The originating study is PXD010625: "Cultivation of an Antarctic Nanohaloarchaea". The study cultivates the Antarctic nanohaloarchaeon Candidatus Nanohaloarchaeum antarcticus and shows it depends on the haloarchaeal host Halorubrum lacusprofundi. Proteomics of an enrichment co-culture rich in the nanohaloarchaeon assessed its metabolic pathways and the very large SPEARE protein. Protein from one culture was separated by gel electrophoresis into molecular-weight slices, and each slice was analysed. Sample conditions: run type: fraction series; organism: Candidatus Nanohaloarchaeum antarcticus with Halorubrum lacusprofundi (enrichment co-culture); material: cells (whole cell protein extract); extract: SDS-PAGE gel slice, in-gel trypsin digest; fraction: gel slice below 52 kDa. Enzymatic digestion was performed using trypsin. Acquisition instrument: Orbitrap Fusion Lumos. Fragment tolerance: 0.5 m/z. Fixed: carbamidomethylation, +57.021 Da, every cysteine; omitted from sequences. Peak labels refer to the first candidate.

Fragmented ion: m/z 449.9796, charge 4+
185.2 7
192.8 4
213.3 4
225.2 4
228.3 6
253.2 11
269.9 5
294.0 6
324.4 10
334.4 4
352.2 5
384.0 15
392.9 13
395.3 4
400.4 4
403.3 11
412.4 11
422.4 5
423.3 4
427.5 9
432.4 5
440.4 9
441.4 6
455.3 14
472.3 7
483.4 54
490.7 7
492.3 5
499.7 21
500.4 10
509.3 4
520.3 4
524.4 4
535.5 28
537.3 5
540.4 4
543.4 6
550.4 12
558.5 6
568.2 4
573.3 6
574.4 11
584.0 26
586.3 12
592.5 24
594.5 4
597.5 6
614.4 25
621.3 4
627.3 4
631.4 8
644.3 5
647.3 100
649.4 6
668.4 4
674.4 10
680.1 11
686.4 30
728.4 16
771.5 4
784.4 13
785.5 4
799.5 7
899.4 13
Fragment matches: 403.3: y5+, 550.4: y6+ +F, 647.3: y7+ +P, 324.4: y7++, 784.4: y8+ +H, 392.9: y8++, 899.4: y9+ +D, 499.7: y10++ +V, 535.5: y11++ +A, 592.5: y12++ +N, 412.4: b4+, 483.4: b5+ +A, 614.4: b6+ +M, 728.4: b7+ +N, 799.5: b8+ +A, 228.3: a2+, 455.3: a5+, 785.5: y8+ iso1
Top candidate: VRGVAMNAVDHPFGGGGR, probability 99%
Mods: none | Chemical formula: C76H121N27O22S | Error: -0.4 ppm | Bond coverage: 10 of 17 | Order taken from the database: V1-V4, G14-R18